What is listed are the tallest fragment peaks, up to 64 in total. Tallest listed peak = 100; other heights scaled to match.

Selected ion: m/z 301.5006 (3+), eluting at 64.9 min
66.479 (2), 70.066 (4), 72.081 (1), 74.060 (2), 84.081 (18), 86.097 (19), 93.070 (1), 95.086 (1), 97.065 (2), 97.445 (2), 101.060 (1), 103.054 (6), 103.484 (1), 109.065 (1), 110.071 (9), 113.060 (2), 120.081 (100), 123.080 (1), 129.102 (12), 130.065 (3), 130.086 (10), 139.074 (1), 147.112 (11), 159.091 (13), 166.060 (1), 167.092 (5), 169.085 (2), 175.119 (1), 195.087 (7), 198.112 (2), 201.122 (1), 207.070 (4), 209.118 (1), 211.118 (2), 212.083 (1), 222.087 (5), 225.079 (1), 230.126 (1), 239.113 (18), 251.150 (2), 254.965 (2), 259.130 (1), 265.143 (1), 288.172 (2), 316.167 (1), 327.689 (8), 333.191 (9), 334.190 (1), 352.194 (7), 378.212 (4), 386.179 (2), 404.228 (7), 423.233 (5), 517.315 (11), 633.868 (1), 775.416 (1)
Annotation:
  147.112 y1
  74.060 y1++
  333.191 y2
  404.228 y3
  517.315 y4
  327.689 y5++
  378.212 y6++
  386.179 b3
  129.102 y1-H2O
  130.086 y1-NH3
  316.167 y2-NH3
  211.118 TH-CO internal
  239.113 TH internal
  251.150 HL internal
  352.194 THL internal
  423.233 THLA internal
  84.081 K-NH3 immonium
  86.097 L/I immonium
  110.071 H immonium
  120.081 F immonium
  159.091 W immonium
Ranked matches:
#1 FTHLAWK (99%)
Modifications: none; Molecular formula: C45H63N11O9; Calculated mass: 901.4810 Da; Precursor mass error: -1.2 ppm; Bonds covered: 6 of 6; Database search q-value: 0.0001; Protein: Thioredoxin peroxidase 1 (PBANKA_1302800, A0A509AR63); Protein positions: 80-86; Precursor neutral mass: 901.480 Da

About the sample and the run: The peptides result from digestion with trypsin. Tandem mass spectra were obtained on Q Exactive Plus.